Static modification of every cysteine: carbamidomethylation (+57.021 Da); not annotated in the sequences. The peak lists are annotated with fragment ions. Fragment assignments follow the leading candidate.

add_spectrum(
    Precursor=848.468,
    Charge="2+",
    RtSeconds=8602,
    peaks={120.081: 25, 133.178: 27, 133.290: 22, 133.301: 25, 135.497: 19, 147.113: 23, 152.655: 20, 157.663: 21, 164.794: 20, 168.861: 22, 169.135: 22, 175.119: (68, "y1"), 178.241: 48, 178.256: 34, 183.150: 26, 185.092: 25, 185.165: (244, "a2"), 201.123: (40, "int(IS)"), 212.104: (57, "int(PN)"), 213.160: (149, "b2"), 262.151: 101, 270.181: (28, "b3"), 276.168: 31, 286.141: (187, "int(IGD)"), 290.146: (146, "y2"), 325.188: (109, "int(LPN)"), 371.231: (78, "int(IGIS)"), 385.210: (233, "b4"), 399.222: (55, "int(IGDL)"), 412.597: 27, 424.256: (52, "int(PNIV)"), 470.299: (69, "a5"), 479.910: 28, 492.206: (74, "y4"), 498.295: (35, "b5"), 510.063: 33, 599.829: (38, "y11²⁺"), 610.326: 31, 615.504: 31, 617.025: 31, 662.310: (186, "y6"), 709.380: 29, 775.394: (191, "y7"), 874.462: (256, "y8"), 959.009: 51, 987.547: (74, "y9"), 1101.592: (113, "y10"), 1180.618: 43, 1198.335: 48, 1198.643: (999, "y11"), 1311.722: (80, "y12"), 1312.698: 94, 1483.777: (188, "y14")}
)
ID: VIGDLPNIVIGISDDR
Assignment confidence: almost certain, 99%
Runners-up: -
Mods: none; Bond coverage: 12 of 15; Source protein: Vacuolar protein sorting-associated protein 13 (vps-13a, Q94010); Residues: 753-768; Organism: Caenorhabditis elegans

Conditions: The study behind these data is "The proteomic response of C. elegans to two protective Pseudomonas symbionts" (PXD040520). This sample is of Caenorhabditis elegans origin. Sample conditions: material: whole body; genotype: wild type; treatment: Escherichia coli OP50 (control); time: 12 h post L4 (young adult); medium: peptone-free medium plates. The protease here was trypsin. Setup: Orbitrap Fusion Lumos, HCD.